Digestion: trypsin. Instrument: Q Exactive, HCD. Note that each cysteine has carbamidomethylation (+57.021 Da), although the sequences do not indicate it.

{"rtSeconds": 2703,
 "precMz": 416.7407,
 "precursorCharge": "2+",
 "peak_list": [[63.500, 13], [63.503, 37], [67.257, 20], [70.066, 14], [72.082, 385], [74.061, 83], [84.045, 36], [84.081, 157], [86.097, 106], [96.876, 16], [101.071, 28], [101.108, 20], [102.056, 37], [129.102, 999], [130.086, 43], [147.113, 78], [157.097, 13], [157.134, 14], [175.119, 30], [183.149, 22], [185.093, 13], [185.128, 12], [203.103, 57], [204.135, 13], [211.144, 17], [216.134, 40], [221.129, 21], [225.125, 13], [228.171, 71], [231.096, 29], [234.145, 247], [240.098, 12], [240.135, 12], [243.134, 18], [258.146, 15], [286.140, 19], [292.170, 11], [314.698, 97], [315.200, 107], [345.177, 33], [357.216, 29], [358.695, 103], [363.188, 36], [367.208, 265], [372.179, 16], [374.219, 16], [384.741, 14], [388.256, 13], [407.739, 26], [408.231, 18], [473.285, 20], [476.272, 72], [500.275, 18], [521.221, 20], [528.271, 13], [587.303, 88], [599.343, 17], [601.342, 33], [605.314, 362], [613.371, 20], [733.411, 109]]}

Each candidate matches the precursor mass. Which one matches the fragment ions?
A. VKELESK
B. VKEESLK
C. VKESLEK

Answer A: VKELESK. In terms of matched b and y ions, the counts are 10 for A, 7 for B and 7 for C.

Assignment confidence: fairly confident
Fragment annotation: 72.08 (imm(V)); 84.05 (imm(E-18)); 84.08 (imm(K-17)); 86.10 (imm(L/I)); 101.11 (imm(K)); 102.06 (imm(E)); 129.10 (y1-18); 130.09 (y1-17); 147.11 (y1); 211.14 (b2-17); 216.13 (y2-18); 225.13 (EL-18 internal); 228.17 (b2); 234.15 (y2); 240.14 (KE-18 internal); 243.13 (EL internal); 258.15 (KE internal); 345.18 (y3-18); 357.22 (b3); 358.70 (y6-17^2+); 363.19 (y3); 367.21 (y6^2+); 372.18 (ELE internal); 407.74 (precursor-18^2+); 408.23 (precursor-17^2+); 476.27 (y4); 500.28 (KELE internal); 587.30 (y5-18); 599.34 (b5); 605.31 (y5); 733.41 (y6)